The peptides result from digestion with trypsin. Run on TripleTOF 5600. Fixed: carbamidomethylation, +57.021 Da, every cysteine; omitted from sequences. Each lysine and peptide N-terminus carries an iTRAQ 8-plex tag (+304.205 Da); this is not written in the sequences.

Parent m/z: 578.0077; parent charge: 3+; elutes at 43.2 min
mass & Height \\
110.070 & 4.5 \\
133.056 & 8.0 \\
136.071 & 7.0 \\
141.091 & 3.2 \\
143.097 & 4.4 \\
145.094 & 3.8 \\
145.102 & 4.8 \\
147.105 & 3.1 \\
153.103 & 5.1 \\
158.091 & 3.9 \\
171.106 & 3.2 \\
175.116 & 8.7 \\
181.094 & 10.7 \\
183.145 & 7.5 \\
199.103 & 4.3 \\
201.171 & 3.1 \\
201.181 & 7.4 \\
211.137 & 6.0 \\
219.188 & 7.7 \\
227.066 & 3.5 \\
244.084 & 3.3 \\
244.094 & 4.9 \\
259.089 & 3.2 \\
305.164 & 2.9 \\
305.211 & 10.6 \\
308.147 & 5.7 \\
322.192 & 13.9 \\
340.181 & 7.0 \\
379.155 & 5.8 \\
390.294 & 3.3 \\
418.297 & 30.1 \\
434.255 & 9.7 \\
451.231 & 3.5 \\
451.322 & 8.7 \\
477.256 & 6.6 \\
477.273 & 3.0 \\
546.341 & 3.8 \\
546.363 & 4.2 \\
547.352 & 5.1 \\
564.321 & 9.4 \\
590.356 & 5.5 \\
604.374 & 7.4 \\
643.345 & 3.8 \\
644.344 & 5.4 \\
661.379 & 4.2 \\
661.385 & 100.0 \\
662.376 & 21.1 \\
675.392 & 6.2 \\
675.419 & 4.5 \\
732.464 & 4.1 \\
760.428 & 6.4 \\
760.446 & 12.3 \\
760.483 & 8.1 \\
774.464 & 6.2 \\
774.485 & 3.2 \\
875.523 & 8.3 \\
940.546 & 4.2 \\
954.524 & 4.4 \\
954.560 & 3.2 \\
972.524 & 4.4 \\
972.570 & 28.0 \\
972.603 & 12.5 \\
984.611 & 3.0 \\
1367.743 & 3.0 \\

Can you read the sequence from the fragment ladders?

The uncharged mass of the precursor at m/z 578.0077 (3+) is 1731.001 Da.

The y-ion series, read from the C-terminus, with a start of 19.018 (water plus a proton):
y1 175.116: +156.098 = R
y2 322.192: +147.076 = F
y3 451.231: +129.039 = E
y4 564.321: +113.090 = L/I
y5 661.379: +97.058 = P
y6 774.464: +113.085 = L/I
y7 875.523: +101.059 = T
y8 972.570: +97.047 = P
What remains between the final y ion and the whole peptide (MH+)? 759.44 = a gap that this step does not resolve

b series | from N-terminus | start H+ (1.007):
b1 418.297: +417.290 = L/I with the terminal +304.21
b2 546.363: +128.066 = Q
b3 661.385: +115.022 = D
b4 760.446: +99.061 = V

This spectrum was matched to LQDVPTLPLEFR, which has a computed mass of 1730.987 Da. The steps do not tell L from I, so the letters chosen there are not shown by the ladders.

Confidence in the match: high
Fragment annotation: 175.116 [y1]; 322.192 [y2]; 451.231 [y3]; 564.321 [y4]; 661.379 [y5]; 774.464 [y6]; 875.523 [y7]; 972.570 [y8]; 418.297 [b1]; 546.363 [b2]; 661.385 [b3]; 760.446 [b4]; 158.091 [y1-NH3]; 305.164 [y2-NH3]; 643.345 [y5-H2O]; 954.524 [y8-H2O]; 644.344 [b3-NH3]; 940.546 [b6-H2O]; 390.294 [a1]; 732.464 [a4]; 244.094 [internal-QD]